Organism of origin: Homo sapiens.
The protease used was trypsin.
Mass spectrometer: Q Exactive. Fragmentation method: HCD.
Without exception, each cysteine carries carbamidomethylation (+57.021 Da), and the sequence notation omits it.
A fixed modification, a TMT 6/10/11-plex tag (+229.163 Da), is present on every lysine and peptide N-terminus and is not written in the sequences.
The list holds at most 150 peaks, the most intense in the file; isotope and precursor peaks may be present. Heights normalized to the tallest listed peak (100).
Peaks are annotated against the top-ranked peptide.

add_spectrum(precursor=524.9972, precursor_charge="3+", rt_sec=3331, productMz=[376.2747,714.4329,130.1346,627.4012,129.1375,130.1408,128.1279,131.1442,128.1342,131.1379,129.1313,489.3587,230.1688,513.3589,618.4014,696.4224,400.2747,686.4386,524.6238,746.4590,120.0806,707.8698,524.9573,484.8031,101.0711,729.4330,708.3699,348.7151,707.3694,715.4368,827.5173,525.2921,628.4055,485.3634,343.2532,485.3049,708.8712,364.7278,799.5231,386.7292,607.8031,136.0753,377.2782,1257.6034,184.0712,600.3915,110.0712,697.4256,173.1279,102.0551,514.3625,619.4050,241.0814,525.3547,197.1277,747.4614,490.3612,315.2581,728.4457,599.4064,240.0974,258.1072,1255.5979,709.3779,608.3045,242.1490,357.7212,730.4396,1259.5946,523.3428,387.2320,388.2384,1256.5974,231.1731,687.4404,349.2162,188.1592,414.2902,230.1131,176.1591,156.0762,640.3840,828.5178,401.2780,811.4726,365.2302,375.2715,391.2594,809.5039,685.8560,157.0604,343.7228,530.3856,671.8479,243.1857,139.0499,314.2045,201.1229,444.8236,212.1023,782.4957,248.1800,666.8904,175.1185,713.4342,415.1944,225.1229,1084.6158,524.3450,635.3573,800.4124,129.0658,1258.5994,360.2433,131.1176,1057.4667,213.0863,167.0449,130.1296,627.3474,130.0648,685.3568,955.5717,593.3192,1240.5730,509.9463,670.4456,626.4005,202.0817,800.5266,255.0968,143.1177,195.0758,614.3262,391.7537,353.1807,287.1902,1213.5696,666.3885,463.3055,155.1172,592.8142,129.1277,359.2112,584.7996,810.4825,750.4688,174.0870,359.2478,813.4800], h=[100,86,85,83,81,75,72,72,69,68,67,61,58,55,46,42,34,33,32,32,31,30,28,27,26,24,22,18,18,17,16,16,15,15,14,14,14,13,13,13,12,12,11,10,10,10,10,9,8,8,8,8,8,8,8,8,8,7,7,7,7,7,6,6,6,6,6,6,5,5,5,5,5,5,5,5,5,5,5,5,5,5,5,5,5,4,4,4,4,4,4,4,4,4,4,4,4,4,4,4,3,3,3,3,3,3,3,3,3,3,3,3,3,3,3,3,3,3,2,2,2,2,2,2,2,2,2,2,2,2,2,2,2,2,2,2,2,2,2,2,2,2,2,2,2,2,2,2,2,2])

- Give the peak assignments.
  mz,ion
376.2747,y1 +K
489.3587,y2 +L
618.4014,y3 +E
746.4590,y4 +Q
343.2532,b1 +L
400.2747,b2 +G
513.3589,b3 +I
627.4012,b4 +N
714.4329,b5 +S
827.5173,b6 +L
955.5717,b7 +Q
1084.6158,b8 +E
359.2478,y1-NH3
600.3915,y3-H2O
728.4457,y4-H2O
729.4330,y4-NH3
364.7278,y4-H2O^2
696.4224,b5-H2O
809.5039,b6-H2O
810.4825,b6-NH3
315.2581,a1
485.3634,a3
599.4064,a4
686.4386,a5
799.5231,a6
173.1279,int. SL-CO
174.0870,int. NS-CO
184.0712,int. NS-H2O
201.1229,int. SL
202.0817,int. NS
230.1131,int. QE-CO
240.0974,int. QE-H2O
242.1490,int. LQ
258.1072,int. QE
101.0711,imm. Q
102.0551,imm. E
230.1688,tag ion
128.1279,reporter
128.1342,reporter
129.1277,reporter
129.1313,reporter
129.1375,reporter
130.1296,reporter
130.1346,reporter
130.1408,reporter
131.1379,reporter
131.1442,reporter
231.1731,tag ion+i
365.2302,y4-H2O^2+i
377.2782,y1+i
401.2780,b2+i
490.3612,y2+i
514.3625,b3+i
619.4050,y3+i
628.4055,b4+i
687.4404,a5+i
697.4256,b5-H2O+i
715.4368,b5+i
730.4396,y4-NH3+i
747.4614,y4+i
800.5266,a6+i
828.5178,b6+i

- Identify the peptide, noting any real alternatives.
  1) LGINSLQELK - 0.99